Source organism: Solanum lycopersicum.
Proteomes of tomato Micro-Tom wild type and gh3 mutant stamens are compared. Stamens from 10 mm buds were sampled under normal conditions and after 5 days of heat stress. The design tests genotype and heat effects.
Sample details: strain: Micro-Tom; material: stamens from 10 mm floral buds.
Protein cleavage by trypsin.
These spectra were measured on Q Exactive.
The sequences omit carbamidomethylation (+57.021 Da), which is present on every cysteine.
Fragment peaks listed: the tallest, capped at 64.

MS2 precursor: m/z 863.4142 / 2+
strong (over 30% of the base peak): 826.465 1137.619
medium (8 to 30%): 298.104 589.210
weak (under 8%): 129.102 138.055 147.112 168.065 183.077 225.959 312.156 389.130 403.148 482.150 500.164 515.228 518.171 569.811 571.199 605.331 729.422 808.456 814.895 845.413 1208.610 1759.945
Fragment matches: 129.10 y1-H2O; 147.11 y1; 183.08 b2-H2O; 298.10 b3-H2O; 312.16 int. PVD; 389.13 int. ADSD; 403.15 b4; 500.16 b5-H2O; 518.17 b5; 571.20 b6-H2O; 589.21 b6; 729.42 y6; 808.46 y7-H2O; 826.47 y7; 1137.62 y10
Best candidate: EADSDAPVDPPKVEEK
Reliability: 90%
Modified residues: none; Molecular formula: C73H116N18O30; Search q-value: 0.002; Protein: Endoplasmin homolog (LOC101265819, A0A3Q7GBI5); Location: 31-46; Protein's organism: Solanum lycopersicum; Observed mass: 1724.814 Da; Termini: one end was not made by the enzyme